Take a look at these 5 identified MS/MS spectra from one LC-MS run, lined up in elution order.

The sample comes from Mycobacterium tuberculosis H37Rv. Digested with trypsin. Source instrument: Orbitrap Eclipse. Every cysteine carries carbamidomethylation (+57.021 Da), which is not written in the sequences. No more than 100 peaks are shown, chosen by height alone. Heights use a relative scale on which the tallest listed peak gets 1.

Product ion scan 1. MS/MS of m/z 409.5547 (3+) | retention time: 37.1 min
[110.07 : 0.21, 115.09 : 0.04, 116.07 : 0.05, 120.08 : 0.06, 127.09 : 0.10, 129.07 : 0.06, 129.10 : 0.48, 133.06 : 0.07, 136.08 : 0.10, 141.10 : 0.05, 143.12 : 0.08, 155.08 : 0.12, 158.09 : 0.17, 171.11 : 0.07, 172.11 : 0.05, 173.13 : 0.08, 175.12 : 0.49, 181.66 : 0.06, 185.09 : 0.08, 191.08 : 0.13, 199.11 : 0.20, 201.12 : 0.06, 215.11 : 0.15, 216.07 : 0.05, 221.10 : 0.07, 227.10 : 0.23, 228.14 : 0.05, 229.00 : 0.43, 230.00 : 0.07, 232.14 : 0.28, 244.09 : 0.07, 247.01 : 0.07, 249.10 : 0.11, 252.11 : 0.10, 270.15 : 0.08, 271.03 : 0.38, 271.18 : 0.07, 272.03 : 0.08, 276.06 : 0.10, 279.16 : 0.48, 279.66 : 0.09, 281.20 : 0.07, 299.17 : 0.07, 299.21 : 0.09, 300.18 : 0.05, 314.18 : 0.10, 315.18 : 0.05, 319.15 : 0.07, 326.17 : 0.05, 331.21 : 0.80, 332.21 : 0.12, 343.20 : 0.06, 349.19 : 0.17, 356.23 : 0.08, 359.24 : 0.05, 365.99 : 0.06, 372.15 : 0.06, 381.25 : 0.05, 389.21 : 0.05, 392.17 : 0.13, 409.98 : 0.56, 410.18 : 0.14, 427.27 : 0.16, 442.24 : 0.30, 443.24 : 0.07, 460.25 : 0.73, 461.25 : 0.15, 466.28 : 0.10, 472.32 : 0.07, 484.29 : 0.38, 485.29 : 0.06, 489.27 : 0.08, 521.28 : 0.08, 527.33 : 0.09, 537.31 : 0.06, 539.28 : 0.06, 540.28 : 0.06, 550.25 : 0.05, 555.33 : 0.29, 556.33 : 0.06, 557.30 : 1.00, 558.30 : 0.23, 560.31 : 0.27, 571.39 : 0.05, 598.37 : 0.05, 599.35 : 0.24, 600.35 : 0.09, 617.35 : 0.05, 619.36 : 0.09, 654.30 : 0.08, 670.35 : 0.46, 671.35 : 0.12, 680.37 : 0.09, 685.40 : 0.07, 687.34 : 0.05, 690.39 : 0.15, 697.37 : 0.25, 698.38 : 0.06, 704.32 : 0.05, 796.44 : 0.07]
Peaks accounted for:
685.40: y6
343.20: y6 2+
171.11: b2
228.14: b3
299.17: b4
129.10: y1-H2O
172.11: y3-NH3 2+
143.12: a2
271.18: a4
Top candidate: GLGAGADPEVGRK (probable)
Formula: C51H87N17O18; Share of listed intensity explained: 7%; Protein: Cell division protein FtsZ (ftsZ, P9WN95); Organism: Mycobacterium tuberculosis
Apparently also in the isolation window: GVDCVHANSLR [z=3] - y1 175.12, y4 489.27, y5 560.31, y6 697.37, y7 796.44

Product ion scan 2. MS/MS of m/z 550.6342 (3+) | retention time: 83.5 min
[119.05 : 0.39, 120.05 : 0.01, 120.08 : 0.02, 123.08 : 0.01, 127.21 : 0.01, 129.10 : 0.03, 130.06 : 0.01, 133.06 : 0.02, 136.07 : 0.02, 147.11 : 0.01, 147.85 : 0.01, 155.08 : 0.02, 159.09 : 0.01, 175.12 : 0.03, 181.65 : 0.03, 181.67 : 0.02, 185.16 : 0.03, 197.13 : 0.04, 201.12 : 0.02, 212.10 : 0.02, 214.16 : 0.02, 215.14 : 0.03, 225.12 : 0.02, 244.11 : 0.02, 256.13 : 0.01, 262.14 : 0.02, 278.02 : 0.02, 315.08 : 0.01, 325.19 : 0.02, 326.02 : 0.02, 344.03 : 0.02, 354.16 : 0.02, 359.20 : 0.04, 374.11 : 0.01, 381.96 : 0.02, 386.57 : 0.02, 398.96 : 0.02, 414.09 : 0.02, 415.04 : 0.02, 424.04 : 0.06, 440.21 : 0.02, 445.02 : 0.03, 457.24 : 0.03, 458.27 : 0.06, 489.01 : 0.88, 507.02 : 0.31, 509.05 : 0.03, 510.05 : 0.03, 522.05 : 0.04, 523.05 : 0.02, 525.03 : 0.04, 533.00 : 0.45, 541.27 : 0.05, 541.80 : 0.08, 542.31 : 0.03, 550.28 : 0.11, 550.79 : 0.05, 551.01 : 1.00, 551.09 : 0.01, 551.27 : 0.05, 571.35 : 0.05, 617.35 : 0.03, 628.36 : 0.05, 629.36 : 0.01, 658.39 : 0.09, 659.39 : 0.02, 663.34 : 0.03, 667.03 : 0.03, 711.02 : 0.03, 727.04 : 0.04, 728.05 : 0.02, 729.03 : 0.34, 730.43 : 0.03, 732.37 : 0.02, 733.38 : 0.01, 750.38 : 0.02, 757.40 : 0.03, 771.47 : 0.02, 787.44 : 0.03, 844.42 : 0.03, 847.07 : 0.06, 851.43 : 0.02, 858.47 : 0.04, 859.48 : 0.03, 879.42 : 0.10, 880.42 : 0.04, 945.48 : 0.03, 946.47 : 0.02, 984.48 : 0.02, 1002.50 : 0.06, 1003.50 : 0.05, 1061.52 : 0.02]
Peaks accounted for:
175.12: y1
359.20: y3
458.27: y4
571.35: y5
658.39: y6
771.47: y7
663.34: b5
750.38: b6
879.42: b7
440.21: b7 2+
541.80: y10-H2O 2+
542.31: y10-NH3 2+
732.37: b6-H2O
1061.52: b9-H2O
851.43: a7
136.07: Imm-Y
659.39: y6 M+1
733.38: b6-H2O M+1
880.42: b7 M+1
Top candidate: RTYELSEISIVPSR (probable)
Formula: C72H120N20O24; Share of listed intensity explained: 12%; Protein: Uncharacterized oxidoreductase Rv3410c (guaB3, P9WKI5); Organism: Mycobacterium tuberculosis

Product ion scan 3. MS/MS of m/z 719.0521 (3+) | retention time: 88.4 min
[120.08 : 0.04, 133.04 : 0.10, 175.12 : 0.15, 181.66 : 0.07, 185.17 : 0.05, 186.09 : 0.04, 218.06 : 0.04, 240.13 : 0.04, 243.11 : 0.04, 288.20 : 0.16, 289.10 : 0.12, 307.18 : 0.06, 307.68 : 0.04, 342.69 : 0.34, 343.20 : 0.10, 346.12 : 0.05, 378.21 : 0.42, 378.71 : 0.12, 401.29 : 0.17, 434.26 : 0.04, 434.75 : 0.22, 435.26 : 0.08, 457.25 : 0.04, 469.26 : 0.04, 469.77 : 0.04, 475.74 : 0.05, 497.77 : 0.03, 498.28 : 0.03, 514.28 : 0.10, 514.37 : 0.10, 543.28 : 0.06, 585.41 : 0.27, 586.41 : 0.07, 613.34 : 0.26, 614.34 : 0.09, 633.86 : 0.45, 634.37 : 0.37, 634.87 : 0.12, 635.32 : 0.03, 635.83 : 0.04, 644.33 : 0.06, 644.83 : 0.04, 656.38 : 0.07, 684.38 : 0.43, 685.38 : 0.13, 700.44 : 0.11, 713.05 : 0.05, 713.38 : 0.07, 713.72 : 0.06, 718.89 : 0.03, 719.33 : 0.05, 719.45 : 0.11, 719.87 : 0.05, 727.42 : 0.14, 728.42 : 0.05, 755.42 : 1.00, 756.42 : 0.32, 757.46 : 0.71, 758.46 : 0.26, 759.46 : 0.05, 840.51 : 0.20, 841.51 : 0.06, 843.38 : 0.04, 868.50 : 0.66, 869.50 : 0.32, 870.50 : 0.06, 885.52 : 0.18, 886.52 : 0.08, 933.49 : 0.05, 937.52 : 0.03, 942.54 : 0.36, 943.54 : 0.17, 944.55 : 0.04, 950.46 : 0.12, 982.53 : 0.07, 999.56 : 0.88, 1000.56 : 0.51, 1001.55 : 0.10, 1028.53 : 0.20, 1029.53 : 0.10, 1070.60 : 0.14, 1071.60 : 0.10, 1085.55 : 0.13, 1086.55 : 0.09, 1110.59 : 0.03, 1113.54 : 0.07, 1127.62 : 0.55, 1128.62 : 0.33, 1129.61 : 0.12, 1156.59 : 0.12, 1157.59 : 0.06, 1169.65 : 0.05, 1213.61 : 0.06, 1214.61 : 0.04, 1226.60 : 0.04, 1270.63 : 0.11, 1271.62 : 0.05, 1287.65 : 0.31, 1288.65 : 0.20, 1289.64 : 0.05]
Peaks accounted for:
175.12: y1
288.20: y2
401.29: y3
514.37: y4
585.41: y5
700.44: y6
757.46: y7
885.52: y8
942.54: y9
999.56: y10
1070.60: y11
1127.62: y12
1287.65: y13
644.33: y13 2+
457.25: b5
514.28: b6
613.34: b7
307.18: b7 2+
684.38: b8
342.69: b8 2+
755.42: b9
378.21: b9 2+
868.50: b10
434.75: b10 2+
1028.53: b11
1085.55: b12
543.28: b12 2+
1156.59: b13
1213.61: b14
1270.63: b15
635.83: b15 2+
434.26: y8-H2O 2+
982.53: y10-NH3
1110.59: y12-NH3
635.32: y13-H2O 2+
656.38: a8
727.42: a9
840.51: a10
713.05: p-H2O 3+
713.38: p-NH3 3+
186.09: internal-GQ
218.06: internal-CG
243.11: internal-GGQ
289.10: internal-CGA
346.12: internal-CGAG
133.04: Imm-C(cam)
307.68: b7 2+ M+1
343.20: b8 2+ M+1
378.71: b9 2+ M+1
435.26: b10 2+ M+1
586.41: y5 M+1
614.34: b7 M+1
685.38: b8 M+1
713.72: p-NH3 3+ M+1
728.42: a9 M+1
756.42: b9 M+1
758.46: y7 M+1
759.46: y7 M+2
841.51: a10 M+1
869.50: b10 M+1
870.50: b10 M+2
886.52: y8 M+1
943.54: y9 M+1
944.55: y9 M+2
1000.56: y10 M+1
1001.55: y10 M+2
1029.53: b11 M+1
1071.60: y11 M+1
1086.55: b12 M+1
1128.62: y12 M+1
1129.61: y12 M+2
1157.59: b13 M+1
1214.61: b14 M+1
1288.65: y13 M+1
Top candidate: RGSGVGVAALCGAGGQGDALILR (confident)
Formula: C89H155N31O29S; Share of listed intensity explained: 86%; Protein: Probable acetyl-CoA acetyltransferase (fadA4, P9WG69); Organism: Mycobacterium tuberculosis

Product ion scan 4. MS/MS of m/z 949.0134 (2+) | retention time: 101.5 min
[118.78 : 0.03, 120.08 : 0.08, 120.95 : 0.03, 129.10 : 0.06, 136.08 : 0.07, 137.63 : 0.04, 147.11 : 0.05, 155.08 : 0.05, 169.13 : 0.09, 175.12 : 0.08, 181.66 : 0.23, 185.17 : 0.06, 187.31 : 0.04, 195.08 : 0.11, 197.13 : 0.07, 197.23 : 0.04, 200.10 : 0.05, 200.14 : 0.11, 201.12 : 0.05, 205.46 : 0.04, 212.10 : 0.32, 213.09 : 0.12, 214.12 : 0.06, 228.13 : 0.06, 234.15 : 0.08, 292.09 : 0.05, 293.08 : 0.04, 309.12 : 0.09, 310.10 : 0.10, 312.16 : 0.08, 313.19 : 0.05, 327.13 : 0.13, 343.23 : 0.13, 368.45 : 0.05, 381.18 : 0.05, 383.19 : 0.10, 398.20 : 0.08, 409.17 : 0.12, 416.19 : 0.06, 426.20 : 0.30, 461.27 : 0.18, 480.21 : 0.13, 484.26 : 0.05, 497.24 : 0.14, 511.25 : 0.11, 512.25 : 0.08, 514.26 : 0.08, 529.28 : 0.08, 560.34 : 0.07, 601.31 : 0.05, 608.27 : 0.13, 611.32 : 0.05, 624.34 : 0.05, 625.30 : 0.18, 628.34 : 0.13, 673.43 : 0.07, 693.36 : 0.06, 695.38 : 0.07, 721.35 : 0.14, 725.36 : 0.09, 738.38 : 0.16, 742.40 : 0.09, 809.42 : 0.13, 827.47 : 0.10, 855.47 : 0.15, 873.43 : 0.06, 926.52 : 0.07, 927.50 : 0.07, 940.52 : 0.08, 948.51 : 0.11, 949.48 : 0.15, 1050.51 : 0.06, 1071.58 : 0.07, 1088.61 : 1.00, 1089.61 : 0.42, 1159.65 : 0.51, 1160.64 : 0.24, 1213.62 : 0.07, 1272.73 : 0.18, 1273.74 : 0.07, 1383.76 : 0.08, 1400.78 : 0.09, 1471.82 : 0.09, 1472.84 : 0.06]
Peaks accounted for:
147.11: y1
234.15: y2
461.27: y4
560.34: y5
673.43: y6
1088.61: y10
1159.65: y11
1272.73: y12
1400.78: y13
1471.82: y14
212.10: b2
327.13: b3
426.20: b4
497.24: b5
625.30: b6
738.38: b7
809.42: b8
129.10: y1-H2O
1071.58: y10-NH3
1383.76: y13-NH3
195.08: b2-NH3
309.12: b3-H2O
310.10: b3-NH3
409.17: b4-NH3
480.21: b5-NH3
608.27: b6-NH3
721.35: b7-NH3
398.20: a4
155.08: internal-PG
200.10: internal-AQ
200.14: internal-NL-CO
201.12: internal-IS
213.09: internal-PD
214.12: internal-VN
228.13: internal-NL
312.16: internal-PDV
313.19: internal-AQL
383.19: internal-PDVA
416.19: internal-PGFN
511.25: internal-PDVAQ
624.34: internal-PDVAQL
120.08: Imm-F
512.25: internal-PDVAQ M+1
1089.61: y10 M+1
1160.64: y11 M+1
Top candidate: NPDVAQLAPGFNLVNISK (confident)
Formula: C85H137N23O26; Share of listed intensity explained: 69%; Protein: Mycosin-2 (mycP2, O05458); Organism: Mycobacterium tuberculosis

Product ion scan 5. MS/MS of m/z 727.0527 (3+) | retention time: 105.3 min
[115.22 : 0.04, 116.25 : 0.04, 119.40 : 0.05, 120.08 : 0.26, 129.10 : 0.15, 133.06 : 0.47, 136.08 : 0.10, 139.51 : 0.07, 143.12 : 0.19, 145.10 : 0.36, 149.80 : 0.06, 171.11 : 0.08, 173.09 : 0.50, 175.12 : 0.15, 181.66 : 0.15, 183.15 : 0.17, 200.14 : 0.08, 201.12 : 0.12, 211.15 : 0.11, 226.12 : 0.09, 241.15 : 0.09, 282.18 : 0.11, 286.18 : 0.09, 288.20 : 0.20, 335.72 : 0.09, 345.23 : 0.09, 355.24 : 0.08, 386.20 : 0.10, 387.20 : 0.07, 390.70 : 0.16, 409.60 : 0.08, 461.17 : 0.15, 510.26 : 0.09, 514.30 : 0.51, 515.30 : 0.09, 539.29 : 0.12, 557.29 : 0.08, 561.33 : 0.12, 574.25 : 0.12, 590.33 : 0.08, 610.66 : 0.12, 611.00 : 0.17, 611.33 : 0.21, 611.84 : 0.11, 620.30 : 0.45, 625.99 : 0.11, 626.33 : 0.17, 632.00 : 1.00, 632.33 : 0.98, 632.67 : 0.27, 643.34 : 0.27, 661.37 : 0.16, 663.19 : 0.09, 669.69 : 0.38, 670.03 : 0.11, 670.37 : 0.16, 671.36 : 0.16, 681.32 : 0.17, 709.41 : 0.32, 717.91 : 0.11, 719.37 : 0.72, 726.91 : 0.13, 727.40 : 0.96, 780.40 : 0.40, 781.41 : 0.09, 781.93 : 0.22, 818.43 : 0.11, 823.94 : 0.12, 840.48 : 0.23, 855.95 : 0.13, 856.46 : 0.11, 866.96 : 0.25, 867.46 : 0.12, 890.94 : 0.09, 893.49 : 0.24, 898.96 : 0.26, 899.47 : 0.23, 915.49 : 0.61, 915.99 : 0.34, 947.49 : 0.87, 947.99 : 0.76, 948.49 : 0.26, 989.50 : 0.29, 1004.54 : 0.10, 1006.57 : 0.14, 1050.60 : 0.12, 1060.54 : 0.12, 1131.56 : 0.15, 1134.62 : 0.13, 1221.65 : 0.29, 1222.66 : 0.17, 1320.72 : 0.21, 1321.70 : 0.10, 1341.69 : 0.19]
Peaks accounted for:
175.12: y1
288.20: y2
514.30: y4
643.34: y5
780.40: y6
390.70: y6 2+
893.49: y7
1006.57: y8
1134.62: y9
1221.65: y10
1320.72: y11
781.93: y13 2+
898.96: y15 2+
947.49: y16 2+
632.00: y16 3+
669.69: y17 3+
173.09: b2
286.18: b3
866.96: y15-CH4SO 2+
915.49: y16-CH4SO 2+
1222.66: b12-CH4SO
145.10: a2
282.18: internal-ALP
461.17: internal-PSM(+15.99)E
574.25: internal-PSM(+15.99)EI
515.30: y4 M+1
632.33: y16 3+ M+1
632.67: y16 3+ M+2
670.03: y17 3+ M+1
781.41: y6 M+1
867.46: y15-CH4SO 2+ M+1
915.99: y16-CH4SO 2+ M+1
947.99: y16 2+ M+1
948.49: y16 2+ M+2
Top candidate: TALPSM(+15.99)EIVSQLLHEPELR (confident)
Formula: C95H159N25O31S; Share of listed intensity explained: 53%; Protein: Probable transcriptional regulatory protein (Rv1167c, O50423); Organism: Mycobacterium tuberculosis
Apparently also in the isolation window: AVSALDLGLPLAAGNVVSAEGTR [z=3] - b2 171.11, b6 557.29, y6 620.30, b7 670.37, y7 719.37, b8 727.40, y8 818.43, b9 840.48, y10 989.50, y11 1060.54